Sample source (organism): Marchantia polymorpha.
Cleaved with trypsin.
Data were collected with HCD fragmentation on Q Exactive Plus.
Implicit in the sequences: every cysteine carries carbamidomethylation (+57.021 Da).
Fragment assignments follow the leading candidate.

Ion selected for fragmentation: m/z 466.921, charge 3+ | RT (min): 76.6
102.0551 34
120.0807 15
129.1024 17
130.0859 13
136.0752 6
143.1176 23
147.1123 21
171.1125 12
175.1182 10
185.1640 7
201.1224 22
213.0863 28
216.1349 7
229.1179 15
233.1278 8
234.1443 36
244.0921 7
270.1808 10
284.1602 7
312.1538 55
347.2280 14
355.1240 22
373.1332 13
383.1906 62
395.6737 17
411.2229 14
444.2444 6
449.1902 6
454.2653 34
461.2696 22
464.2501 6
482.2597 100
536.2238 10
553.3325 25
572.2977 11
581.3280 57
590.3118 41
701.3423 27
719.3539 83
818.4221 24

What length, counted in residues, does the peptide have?
Number of residues: 13.

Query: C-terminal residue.
Lysine, i.e. K.

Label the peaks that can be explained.
102.0551 = immonium E, 129.1024 = y1-H2O, 130.0859 = y1-NH3, 143.1176 = int. VA-CO, 147.1123 = y1, 171.1125 = int. VA, 201.1224 = int. LS, 213.0863 = int. PD, 216.1349 = y2-H2O, 229.1179 = int. VE, 234.1443 = y2, 244.0921 = int. EN, 270.1808 = int. VAV, 284.1602 = a3, 312.1538 = b3, 347.2280 = y3, 355.1240 = int. EEN-H2O, 373.1332 = int. EEN, 383.1906 = int. PDVA, 411.2229 = b4, 444.2444 = y4-NH3, 454.2653 = a5, 461.2696 = y4, 464.2501 = b5-H2O, 482.2597 = b5, 553.3325 = a6, 572.2977 = y5-H2O, 581.3280 = b6, 590.3118 = y5, 701.3423 = y6-H2O, 719.3539 = y6, 818.4221 = y7

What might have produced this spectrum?
VPDVAVVEENLSK
Chance of being right: 99%

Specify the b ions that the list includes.
b3, b4, b5 and b6.

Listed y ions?
y1, y2, y3, y4, y5, y6 and y7.